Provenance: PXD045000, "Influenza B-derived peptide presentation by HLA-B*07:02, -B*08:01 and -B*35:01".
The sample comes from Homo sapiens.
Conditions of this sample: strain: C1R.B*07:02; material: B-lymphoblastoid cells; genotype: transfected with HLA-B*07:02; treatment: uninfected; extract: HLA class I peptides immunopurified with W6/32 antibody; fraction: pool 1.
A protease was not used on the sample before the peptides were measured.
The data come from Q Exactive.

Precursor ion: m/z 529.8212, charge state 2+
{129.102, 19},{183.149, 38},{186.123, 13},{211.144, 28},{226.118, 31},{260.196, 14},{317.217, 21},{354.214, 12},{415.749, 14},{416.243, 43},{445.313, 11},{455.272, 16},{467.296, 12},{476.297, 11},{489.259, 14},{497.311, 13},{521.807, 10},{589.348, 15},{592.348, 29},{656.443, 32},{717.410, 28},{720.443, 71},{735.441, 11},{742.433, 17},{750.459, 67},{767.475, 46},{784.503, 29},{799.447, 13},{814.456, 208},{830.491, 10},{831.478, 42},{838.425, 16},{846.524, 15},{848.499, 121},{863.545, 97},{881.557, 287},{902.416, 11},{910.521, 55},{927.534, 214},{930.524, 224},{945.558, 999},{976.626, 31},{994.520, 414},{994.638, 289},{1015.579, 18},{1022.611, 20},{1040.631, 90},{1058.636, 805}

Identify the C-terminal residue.
L/I, leucine or isoleucine.

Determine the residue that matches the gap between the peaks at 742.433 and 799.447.
The step is 57.014; glycine (G) has residue mass 57.021 and matches it.

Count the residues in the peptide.
9 residues long.

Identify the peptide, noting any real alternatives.
* LPQKM(+15.99)KGKL [very high, 99%]

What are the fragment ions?
  183.15 a_2
  211.14 b_2
  260.20 y_2
  317.22 y_3
  354.21 PQK internal
  416.24 y_7-NH3 2+
  445.31 y_4
  455.27 b_8-H2O 2+
  467.30 b_4
  592.35 y_5
  656.44 y_6-CH4SO
  720.44 y_6
  742.43 b_6
  784.50 y_7-CH4SO
  799.45 b_7
  831.48 y_7-NH3
  848.50 y_7
  863.55 b_8-CH4SO
  881.56 y_8-CH4SO
  910.52 b_8-NH3
  927.53 b_8
  945.56 y_8
  1058.64 prec

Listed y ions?
y2, y3, y4, y5, y6, y7 and y8.